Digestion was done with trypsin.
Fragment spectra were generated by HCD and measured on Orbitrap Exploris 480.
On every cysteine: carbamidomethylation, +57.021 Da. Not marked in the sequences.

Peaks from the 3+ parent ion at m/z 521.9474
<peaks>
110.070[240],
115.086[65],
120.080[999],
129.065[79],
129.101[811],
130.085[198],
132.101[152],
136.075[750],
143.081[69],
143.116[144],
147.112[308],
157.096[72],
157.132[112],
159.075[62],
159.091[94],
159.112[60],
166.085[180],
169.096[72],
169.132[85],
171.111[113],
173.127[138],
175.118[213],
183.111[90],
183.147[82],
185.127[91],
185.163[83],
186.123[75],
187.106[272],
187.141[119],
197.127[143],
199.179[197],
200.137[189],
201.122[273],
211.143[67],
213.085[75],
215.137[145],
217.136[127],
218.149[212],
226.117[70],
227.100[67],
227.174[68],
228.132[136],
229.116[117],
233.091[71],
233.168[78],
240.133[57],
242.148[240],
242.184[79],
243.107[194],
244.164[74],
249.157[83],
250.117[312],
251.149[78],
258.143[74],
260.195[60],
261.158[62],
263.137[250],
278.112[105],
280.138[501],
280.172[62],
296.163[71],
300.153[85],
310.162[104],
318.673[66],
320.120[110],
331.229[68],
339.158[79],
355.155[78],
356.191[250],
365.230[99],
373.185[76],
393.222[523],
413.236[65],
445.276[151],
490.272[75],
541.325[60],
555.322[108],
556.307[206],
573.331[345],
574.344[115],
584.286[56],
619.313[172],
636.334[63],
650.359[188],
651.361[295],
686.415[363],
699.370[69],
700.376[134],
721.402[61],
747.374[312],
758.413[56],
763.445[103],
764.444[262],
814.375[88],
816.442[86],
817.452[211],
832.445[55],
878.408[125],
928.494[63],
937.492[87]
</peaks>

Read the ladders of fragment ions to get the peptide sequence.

Precursor m/z = 521.9474, charge = 3+, neutral mass = 1562.820 Da.

y series, read from the C-terminus, beginning at water plus a proton (19.018):
y1 147.112: +128.094 = K
y2 218.149: +71.037 = A
y3 331.229: +113.080 = L/I
y4 445.276: +114.047 = N
y5 573.331: +128.055 = Q
y6 686.415: +113.084 = L/I
y7 817.452: +131.037 = M
Remainder from the last y ion to MH+: 746.38 = a stretch of undetermined residues

b ladder, starting at 1.007 for a proton, read from the N-terminus:
b2 143.081: +142.074 = a gap consistent with A + A
b3 280.138: +137.057 = H
b4 393.222: +113.084 = L/I
b5 490.272: +97.050 = P
b6 619.313: +129.041 = E
b7 747.374: +128.061 = Q
b8 878.408: +131.034 = M

Partial sequence: <142.074>HLPEQMLQNLAK. Leu and Ile weigh the same, so both are written L.

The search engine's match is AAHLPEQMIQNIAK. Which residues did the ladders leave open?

Gap 142.074 -> AA (142.074)
The whole peptide comes to 1562.824 Da, against 1562.820 measured.

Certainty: 99%
Annotated peaks:
y1-H2O 129.101
b4 393.222
b3 280.138
y6 686.415
y5 573.331
b7 747.374
y1 147.112
y2-NH3 201.122
internal IQN 356.191
imm. H 110.070
y2 218.149
y7 817.452
y5-NH3 556.307
y1-NH3 130.085
y2-H2O 200.137
b6 619.313
y4 445.276
b8 878.408
b6²⁺ 310.162
a4 365.230
internal QMI 373.185
b5 490.272
b2 143.081
y3 331.229
a2 115.086
y8-NH3 928.494